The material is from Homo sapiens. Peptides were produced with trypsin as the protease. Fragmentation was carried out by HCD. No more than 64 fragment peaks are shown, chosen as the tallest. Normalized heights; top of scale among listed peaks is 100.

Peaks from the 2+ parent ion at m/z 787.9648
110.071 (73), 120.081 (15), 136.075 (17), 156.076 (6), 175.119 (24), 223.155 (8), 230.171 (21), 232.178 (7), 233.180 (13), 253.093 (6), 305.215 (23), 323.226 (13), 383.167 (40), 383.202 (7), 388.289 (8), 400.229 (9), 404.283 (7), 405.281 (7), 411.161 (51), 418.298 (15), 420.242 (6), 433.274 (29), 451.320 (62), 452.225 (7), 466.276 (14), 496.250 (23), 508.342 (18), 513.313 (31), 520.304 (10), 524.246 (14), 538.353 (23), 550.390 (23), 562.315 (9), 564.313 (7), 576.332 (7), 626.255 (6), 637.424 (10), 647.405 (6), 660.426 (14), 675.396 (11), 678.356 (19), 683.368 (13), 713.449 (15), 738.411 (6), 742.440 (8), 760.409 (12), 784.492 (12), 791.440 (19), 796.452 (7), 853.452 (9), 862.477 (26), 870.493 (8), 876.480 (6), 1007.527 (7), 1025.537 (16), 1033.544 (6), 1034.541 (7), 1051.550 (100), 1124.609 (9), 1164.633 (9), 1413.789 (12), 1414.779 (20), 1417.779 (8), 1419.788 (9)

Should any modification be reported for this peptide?
Yes: a TMTpro tag on the N-terminus and a TMTpro tag on K8.

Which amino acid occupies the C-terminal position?
It is lysine (K).

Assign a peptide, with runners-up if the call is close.
(tmtpro)-QMNLAYVK(tmtpro)
Reliability: secure

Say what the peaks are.
136.075: imm(Y)
305.215: cleaved tag
405.281: a(1)
433.274: b(1)
451.320: y(1)
550.390: y(2)
564.313: b(2)
678.356: b(3)
713.449: y(3)
784.492: y(4)
791.440: b(4)
862.477: b(5)
1007.527: b(6)-H2O
1025.537: b(6)
1124.609: b(7)

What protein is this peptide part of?
Glycerol-3-phosphate dehydrogenase, mitochondrial (GPD2, P43304), residues 34 to 41.

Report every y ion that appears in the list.
y1, y2, y3 and y4.

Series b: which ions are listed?
b1, b2, b3, b4, b5, b6 and b7.

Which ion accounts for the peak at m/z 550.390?
For m/z 550.390, the assignment is y(2): the last 2 residues (VK), charge 1+.